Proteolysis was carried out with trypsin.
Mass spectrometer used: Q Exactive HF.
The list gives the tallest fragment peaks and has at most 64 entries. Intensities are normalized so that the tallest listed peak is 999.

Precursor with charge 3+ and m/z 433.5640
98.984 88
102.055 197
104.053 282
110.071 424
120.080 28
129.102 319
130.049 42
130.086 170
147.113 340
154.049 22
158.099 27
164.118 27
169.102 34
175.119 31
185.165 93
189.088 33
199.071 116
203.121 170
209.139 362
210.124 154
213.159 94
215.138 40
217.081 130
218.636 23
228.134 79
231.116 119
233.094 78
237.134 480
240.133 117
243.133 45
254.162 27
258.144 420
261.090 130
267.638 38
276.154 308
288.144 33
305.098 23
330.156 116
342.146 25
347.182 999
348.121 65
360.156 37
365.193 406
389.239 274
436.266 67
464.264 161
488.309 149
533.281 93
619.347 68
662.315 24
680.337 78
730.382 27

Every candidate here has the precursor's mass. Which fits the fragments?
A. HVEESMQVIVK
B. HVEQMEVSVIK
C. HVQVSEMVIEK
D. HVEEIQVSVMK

HVQVSEMVIEK, labeled C. Counting the matched b and y ions gives 2 for A, 2 for B, 9 for C and 2 for D.

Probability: 99%
Peaks accounted for:
E immonium: 102.055
M immonium: 104.053
H immonium: 110.071
y1-18: 129.102
y1-17: 130.086
y1: 147.113
internal VI-28: 185.165
internal SE-28: 189.088
internal SE-18: 199.071
internal MV-28: 203.121
a2: 209.139
internal VI: 213.159
internal IE-28: 215.138
internal SE: 217.081
internal VQ: 228.134
internal MV: 231.116
internal EM-28: 233.094
b2: 237.134
internal IE: 243.133
y2-18: 258.144
internal EM: 261.090
b5-17^2+: 267.638
y2: 276.154
internal EMV-18: 342.146
b3-18: 347.182
internal SEM: 348.121
internal EMV: 360.156
b3: 365.193
y3: 389.239
a4: 436.266
b4: 464.264
y4: 488.309
b5-18: 533.281
y5: 619.347
b6: 680.337
y6-18: 730.382